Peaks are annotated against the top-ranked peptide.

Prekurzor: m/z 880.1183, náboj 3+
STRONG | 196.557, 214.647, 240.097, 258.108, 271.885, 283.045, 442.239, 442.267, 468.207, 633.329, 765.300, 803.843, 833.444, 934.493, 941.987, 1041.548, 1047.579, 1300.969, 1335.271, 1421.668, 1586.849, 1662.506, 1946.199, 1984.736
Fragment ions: 240.097: b2-H2O, 258.108: b2, 442.267: int QVLT, 468.207: b4-H2O, 633.329: y5, 833.444: y7, 934.493: y8, 1041.548: y20(2+), 1047.579: y9, 1586.849: y15
Sequence: EQLDATVGTHPGSAQVLTSLTQTQR
Certainty: very likely, 90%
Mods: none
Theoretical neutral mass: 2637.3358 Da
Error: -1.0 ppm
Bond coverage: 7 of 24
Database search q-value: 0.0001
Protein match: Thioredoxin reductase 1, cytoplasmic (TXNRD1, A0A671WLF3)
Taxon: Sparus aurata
Observed mass: 2637.333 Da
Stretches of unproven order: E1-Q2, L3-A5, T6-H10, P11-V16, S19-L20, T21-R25

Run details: The specimen is from Sparus aurata. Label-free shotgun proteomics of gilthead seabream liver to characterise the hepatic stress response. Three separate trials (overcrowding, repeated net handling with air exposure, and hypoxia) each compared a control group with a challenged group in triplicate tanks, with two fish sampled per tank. Experimental condition: material: liver; trial: overcrowding; time: 54 days. Digest: trypsin. Instrument of acquisition: Q Exactive.